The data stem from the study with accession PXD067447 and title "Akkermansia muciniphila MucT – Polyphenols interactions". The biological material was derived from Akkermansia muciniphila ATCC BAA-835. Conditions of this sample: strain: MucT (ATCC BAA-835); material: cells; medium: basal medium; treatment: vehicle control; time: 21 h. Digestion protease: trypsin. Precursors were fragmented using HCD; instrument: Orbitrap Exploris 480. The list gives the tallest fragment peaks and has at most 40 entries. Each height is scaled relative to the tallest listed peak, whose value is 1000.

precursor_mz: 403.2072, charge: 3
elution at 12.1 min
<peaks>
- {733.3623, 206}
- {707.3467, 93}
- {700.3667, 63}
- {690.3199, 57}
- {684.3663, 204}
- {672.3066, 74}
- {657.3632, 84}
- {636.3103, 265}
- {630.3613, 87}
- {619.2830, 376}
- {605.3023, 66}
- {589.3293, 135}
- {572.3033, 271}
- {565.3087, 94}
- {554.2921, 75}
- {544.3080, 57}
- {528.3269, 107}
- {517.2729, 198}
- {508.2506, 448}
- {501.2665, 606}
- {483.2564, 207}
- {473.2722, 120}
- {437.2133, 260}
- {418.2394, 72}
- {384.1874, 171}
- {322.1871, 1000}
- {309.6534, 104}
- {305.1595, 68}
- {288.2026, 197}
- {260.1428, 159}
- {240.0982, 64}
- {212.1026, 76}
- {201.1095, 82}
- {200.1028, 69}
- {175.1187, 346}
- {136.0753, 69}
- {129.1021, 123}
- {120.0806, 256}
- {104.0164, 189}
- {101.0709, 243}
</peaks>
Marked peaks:
y1 175.1187
y2 322.1871
y3 437.2133
y4 508.2506
y5 636.3103
y6 707.3467
b5 501.2665
b6 572.3033
b7 700.3667
y2-NH3 305.1595
y5-NH3 619.2830
y5-H2O++ 309.6534
y6-NH3 690.3199
b4-H2O 384.1874
b5-H2O 483.2564
b6-H2O 554.2921
a5 473.2722
a6 544.3080
int. AQ 200.1028
imm(Q) 101.0709
imm(F) 120.0806
Matches:
* KGESVAQADFR: confident
Monoisotopic mass: 1206.5993 Da; Taxon: Akkermansia muciniphila; Measured neutral mass: 1206.600 Da; Residues whose order the peaks leave open: K1-V5